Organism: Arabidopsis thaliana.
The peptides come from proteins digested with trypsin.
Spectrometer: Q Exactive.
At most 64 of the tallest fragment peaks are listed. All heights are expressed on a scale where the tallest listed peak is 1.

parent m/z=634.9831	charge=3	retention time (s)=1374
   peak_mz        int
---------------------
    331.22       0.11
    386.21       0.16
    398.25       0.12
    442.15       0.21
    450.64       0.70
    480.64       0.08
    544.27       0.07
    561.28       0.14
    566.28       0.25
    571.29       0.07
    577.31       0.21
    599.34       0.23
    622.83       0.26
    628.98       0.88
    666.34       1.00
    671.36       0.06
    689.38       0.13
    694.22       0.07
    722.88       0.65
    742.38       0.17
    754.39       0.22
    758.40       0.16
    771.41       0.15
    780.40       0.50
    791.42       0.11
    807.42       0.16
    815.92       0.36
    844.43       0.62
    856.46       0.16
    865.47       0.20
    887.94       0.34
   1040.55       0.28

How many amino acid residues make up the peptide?
It contains 17 residues.

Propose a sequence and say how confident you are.
QSGADISISC[Carbamidomethyl]IPIDDRR
Certainty: firm, 99%
Next best: n/a

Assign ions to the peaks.
y(2) (331.22), y(6)++ (386.21), b(5)-NH3 (442.15), y(4) (561.28), y(9)++ (566.28), y(10)++ (622.83), parent-H2O+++ (628.98), y(11)++ (666.34), y(12)++ (722.88), b(8)-H2O (754.39), y(6) (771.41), y(13)++ (780.40), y(14)++ (815.92), y(15)++ (844.43), y(16)++ (887.94)

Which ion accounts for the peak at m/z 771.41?
The signal at m/z 771.41 is annotated y(6): the last 6 residues (PIDDRR), charge 1+.

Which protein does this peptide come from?
Glucose-1-phosphate adenylyltransferase large subunit 1, chloroplastic (ADG2, P55229), residues 234 to 250 (shared; other genes: 3).

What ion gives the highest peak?
The peak at m/z 666.34 is y(11)++: the last 11 residues (SISCIPIDDRR), charge 2+.